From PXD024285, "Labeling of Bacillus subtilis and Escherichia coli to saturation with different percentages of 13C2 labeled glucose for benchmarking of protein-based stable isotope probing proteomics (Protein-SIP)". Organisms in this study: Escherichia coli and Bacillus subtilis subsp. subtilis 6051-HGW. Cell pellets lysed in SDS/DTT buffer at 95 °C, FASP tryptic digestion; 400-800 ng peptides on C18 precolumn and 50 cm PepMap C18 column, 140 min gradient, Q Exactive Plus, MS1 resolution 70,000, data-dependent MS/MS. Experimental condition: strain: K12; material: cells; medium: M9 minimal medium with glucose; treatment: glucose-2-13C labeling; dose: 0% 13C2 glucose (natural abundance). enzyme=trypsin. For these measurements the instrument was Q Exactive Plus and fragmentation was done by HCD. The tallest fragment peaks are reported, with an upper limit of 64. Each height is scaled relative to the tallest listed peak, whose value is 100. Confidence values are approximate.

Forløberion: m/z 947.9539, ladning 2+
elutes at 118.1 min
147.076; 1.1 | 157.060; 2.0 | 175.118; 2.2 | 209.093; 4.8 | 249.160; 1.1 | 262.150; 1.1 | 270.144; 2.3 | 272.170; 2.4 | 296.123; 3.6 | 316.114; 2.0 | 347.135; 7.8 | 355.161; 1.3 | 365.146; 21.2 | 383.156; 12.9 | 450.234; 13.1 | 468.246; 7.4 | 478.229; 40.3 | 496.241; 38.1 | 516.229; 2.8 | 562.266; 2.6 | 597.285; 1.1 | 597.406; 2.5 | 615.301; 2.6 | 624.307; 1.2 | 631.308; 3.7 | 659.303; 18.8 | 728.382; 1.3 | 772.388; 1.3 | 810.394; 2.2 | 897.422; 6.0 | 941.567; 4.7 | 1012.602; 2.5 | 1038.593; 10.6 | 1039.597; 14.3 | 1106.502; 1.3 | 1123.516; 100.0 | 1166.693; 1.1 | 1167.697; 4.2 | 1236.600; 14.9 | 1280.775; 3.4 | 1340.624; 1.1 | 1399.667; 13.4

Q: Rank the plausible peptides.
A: (-17.03)-QPSSLYIPESWQSFSR, 99%

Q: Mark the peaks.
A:
175.118  y1
209.093  b2
262.150  y2
296.123  b3
355.161  a4
365.146  b4-H2O
383.156  b4
468.246  a5
478.229  b5-H2O
496.241  b5
562.266  y9++
624.307  y5
631.308  a6
659.303  b6
772.388  b7
810.394  y6
897.422  y7
1106.502  y9-NH3
1123.516  y9
1236.600  y10
1399.667  b12
Likely interfering peptide: VTAEDVLKPGTADILVPR (2+, m/z 947.53): y2 272.170, b5 516.229, y5 597.406, b6 615.301, b7 728.382, y10 1038.593, y11 1166.693